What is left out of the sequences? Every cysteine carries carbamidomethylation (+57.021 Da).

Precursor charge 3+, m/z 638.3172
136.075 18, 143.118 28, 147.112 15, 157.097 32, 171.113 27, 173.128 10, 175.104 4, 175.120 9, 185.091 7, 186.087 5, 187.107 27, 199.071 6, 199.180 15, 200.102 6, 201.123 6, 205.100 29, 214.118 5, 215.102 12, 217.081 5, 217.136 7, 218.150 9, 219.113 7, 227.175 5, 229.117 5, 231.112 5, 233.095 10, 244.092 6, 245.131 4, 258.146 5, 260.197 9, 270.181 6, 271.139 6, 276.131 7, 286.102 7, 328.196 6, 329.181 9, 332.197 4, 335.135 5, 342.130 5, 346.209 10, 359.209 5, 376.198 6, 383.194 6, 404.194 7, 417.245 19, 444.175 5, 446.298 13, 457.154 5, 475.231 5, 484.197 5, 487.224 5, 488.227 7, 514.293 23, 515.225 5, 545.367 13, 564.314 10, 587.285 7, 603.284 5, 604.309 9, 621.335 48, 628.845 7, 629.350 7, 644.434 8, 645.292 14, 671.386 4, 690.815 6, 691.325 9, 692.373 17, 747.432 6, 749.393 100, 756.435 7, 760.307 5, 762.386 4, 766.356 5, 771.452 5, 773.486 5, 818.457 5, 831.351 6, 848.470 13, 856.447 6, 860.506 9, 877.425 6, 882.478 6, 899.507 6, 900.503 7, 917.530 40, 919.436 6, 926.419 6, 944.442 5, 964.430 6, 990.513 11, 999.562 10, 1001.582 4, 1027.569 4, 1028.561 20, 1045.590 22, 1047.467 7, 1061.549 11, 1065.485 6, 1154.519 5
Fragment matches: 147.11 is y1 +K, 218.15 is y2 +A, 346.21 is y3 +Q, 417.25 is y4 +A, 564.31 is y5 +F, 621.34 is y6 +G, 692.37 is y7 +A, 749.39 is y8 +G, 848.47 is y9 +V, 171.11 is b2 +AV, 270.18 is b3 +V, 604.31 is b6 +NGY, 964.43 is b10, 1065.49 is b11 +T, 201.12 is y2-NH3, 328.20 is y3-H2O, 329.18 is y3-NH3, 587.29 is b6-NH3, 1047.47 is b11-H2O, 143.12 is a2, 186.09 is int. GAG, 258.15 is int. TVG, 271.14 is int. VNG, 335.14 is int. NGY, 404.19 is int. GFAQ, 136.08 is immonium Y
Interpretation: AVVNGYSASDTVGAGFAQAK
Est. probability: 99%
Calculated mass: 1911.9327 Da; Precursor error: -1.5 ppm; Intensity explained: 39%; Bonds covered: 13 of 19; Protein match: Heat shock 70 kDa protein 12A (Hspa12a, Q8K0U4); Residues: 261-280; Protein's organism: Mus musculus; Residues whose order the peaks leave open: A1-V2, N4-Y6, S7-D10

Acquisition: Species: Mus musculus. Sample details: material: whole brain; genotype: microglia-specific Grb2 knockout (Cx3cr1-Cre Grb2 fl/fl); health: hydrocephalus. The digesting enzyme was trypsin. Fragmentation was carried out by HCD, with Q Exactive Plus as the instrument.